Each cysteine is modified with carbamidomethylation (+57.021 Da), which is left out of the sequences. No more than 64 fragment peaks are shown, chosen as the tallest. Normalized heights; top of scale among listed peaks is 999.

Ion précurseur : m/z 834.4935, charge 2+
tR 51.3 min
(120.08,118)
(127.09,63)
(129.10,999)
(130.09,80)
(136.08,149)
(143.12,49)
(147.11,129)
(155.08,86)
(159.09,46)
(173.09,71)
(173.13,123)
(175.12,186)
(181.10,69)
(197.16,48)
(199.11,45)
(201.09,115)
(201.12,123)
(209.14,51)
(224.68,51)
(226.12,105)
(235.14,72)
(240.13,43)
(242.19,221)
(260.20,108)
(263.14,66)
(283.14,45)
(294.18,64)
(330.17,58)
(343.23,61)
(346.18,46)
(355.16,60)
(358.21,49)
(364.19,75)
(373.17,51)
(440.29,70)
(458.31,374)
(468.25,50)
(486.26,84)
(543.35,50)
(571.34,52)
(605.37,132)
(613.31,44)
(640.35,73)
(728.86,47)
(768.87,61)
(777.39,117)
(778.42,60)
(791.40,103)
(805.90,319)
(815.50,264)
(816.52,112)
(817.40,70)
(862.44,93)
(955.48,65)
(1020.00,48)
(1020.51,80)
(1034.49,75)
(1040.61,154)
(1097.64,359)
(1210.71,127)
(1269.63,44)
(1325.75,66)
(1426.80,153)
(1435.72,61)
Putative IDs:
  IKTDIGPQPLFPTLK, almost certain, 99%
Chemical formula: C79H130N18O21
Theoretical neutral mass: 1666.9658 Da
Error: +4.0 ppm
Explained intensity: 47%
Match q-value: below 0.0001
Observed mass: 1666.972 Da
Annotated peaks: F immonium at 120.08, y1-H2O at 129.10, y1-NH3 at 130.09, y1 at 147.11, b2 at 242.19, y2 at 260.20, internal GPQ at 283.14, internal TDI at 330.17, b3 at 343.23, internal FPT at 346.18, internal PLF at 358.21, y4-H2O at 440.29, a5 at 543.35, b5 at 571.34, y5 at 605.37, y7 at 815.50, y9 at 1040.61, y10 at 1097.64, y11 at 1210.71, y12 at 1325.75, y13 at 1426.80

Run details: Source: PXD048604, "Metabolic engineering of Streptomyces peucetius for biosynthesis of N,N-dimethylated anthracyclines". The specimen is from Streptomyces peucetius subsp. caesius. Protease: trypsin. The peptide ions were fragmented by HCD; the mass spectrometer was Q Exactive HF.